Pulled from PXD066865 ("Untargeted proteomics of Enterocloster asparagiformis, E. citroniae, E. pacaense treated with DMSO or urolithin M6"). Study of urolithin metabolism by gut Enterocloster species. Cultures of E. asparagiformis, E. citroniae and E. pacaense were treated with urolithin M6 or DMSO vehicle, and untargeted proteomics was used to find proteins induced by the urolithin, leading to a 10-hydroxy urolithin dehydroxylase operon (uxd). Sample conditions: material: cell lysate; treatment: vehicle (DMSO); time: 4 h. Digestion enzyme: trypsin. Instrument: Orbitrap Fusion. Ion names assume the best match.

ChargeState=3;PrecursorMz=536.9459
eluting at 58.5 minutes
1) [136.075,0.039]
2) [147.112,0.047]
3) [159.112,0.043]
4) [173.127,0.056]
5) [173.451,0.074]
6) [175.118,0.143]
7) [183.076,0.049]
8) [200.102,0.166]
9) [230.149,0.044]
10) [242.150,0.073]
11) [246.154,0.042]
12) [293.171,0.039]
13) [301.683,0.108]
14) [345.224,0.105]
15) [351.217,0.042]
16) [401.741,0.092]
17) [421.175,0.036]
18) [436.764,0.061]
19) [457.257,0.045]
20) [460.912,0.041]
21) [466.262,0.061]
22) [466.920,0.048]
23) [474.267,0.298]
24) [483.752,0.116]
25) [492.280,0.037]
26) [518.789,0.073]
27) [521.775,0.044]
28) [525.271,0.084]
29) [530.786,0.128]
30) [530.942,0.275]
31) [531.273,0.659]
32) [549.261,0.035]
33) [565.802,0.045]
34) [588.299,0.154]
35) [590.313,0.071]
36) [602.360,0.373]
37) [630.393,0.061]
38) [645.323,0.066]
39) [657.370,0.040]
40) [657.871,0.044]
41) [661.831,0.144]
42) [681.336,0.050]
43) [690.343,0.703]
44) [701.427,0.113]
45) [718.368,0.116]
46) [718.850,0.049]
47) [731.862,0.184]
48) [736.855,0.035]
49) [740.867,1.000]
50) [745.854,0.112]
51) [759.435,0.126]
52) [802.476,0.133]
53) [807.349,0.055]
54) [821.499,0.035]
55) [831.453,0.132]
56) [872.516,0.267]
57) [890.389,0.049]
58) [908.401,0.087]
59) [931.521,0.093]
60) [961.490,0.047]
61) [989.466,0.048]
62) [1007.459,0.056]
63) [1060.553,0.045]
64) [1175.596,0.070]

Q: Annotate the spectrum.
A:
* 175.118 = y1 +R
* 246.154 = y2 +A
* 345.224 = y3 +V
* 474.267 = y4 +E
* 602.360 = y5 +K
* 301.683 = y5^2
* 701.427 = y6 +V
* 351.217 = y6^2
* 802.476 = y7 +T
* 401.741 = y7^2
* 931.521 = y8 +E
* 466.262 = y8^2
* 1060.553 = y9 +E
* 530.786 = y9^2
* 1175.596 = y10 +D
* 588.299 = y10^2
* 661.831 = y11^2 +F
* 690.343 = y12^2 +G
* 740.867 = y13^2 +T
* 230.149 = b2 +KT
* 549.261 = b5 +GFD
* 807.349 = b7 +EE
* 908.401 = b8 +T
* 1007.459 = b9 +V
* 293.171 = y5-17^2
* 457.257 = y8-18^2
* 521.775 = y9-18^2
* 681.336 = y12-18^2
* 731.862 = y13-18^2
* 890.389 = b8-18
* 989.466 = b9-18
* 530.942 = prec-18^3
* 531.273 = prec-17^3

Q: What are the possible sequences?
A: KTGFDEETVKEVAR
Reliability: 99%
Alternative assignments: none

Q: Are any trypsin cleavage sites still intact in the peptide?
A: The enzyme failed to cut after K1 and K10, giving a count of 2.

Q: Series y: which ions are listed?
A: y1, y2, y3, y4, y5, y6, y7, y8, y9, y10, y11, y12 and y13.

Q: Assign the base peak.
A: The m/z 740.867 peak is y13^2, meaning the last 13 residues (TGFDEETVKEVAR), charge 2+.

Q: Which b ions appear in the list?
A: b2, b5, b7, b8 and b9.